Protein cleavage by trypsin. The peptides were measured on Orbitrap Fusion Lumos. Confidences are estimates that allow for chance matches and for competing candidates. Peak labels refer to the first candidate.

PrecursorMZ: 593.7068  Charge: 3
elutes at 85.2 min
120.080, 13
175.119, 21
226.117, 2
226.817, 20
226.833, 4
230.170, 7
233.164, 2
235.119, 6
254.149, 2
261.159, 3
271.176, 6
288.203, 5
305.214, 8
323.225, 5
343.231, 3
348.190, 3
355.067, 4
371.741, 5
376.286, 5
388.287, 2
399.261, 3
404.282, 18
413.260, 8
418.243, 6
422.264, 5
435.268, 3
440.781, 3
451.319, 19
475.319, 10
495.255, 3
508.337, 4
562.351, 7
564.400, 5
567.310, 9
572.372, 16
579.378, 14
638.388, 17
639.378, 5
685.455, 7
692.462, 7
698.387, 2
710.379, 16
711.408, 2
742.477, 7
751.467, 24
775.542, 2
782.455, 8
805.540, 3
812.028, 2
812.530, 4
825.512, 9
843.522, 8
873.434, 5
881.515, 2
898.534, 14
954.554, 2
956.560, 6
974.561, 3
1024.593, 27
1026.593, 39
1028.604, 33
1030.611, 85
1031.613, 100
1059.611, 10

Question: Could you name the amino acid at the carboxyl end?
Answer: Lysine, i.e. K.

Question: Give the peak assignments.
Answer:
451.319 y1
404.282 b1
572.372 b3
579.378 y2
825.512 b6-H2O
843.522 b6
305.214 whole tag
685.455 b4
692.462 y3
742.477 b5
562.351 y2-NH3
956.560 b7-H2O
376.286 a1
974.561 b7
805.540 y4

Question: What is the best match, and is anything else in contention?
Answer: (+304.21)-VPALGTMLIQK(+304.21)
Reliability: 0.99

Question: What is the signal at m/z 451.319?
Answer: The peak at m/z 451.319 is y1: the last residue (K), charge 1+.

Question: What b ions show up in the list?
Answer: b1, b3, b4, b5, b6 and b7.

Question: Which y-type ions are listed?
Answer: y1, y2, y3 and y4.